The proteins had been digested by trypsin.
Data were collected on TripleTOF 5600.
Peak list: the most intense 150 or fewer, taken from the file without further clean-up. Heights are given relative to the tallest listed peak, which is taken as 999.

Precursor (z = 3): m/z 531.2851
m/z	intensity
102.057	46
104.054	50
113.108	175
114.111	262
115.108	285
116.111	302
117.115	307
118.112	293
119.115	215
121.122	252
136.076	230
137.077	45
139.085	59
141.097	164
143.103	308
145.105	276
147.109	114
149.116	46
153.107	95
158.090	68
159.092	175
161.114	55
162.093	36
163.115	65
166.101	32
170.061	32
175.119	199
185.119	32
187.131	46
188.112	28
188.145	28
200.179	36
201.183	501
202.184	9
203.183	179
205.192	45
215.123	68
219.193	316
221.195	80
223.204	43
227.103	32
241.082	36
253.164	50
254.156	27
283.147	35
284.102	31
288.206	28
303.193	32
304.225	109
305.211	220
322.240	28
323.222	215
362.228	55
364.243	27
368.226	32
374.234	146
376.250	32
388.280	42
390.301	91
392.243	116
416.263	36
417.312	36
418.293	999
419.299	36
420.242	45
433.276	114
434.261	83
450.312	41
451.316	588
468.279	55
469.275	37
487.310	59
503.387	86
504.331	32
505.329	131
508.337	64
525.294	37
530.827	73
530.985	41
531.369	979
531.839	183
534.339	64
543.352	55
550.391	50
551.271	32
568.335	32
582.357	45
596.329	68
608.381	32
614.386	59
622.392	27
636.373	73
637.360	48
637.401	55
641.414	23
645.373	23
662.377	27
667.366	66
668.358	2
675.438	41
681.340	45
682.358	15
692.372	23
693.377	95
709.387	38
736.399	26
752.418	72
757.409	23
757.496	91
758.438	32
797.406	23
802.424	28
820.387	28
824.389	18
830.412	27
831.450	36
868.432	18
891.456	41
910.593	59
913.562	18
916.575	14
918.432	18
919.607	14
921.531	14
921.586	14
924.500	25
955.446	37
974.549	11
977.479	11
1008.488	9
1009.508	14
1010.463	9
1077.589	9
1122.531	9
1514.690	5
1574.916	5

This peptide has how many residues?
8 residues.

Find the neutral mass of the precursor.
1590.833 Da, calculated as (m/z − 1.00728) × 3.

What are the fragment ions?
104.054 → M immonium
113.108 → tag reporter
114.111 → tag reporter
115.108 → tag reporter
116.111 → tag reporter
117.115 → tag reporter
118.112 → tag reporter
119.115 → tag reporter
121.122 → tag reporter
159.092 → W immonium
305.211 → whole tag
364.243 → a(1)
392.243 → b(1)
451.316 → y(1)
487.310 → b(2)-H2O
505.329 → b(2)
608.381 → a(3)
636.373 → b(3)
637.401 → y(2)
693.377 → b(4)
752.418 → y(3)
891.456 → b(6)-CH4SO
955.446 → b(6)

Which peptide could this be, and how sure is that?
(+304.21)-SLMGM(+15.99)DWK(+304.21), strong; or (+304.21)-SLM(+15.99)GMDWK(+304.21), very weak
The fragments leave the site open.

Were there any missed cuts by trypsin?
None present.

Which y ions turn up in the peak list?
y1, y2 and y3.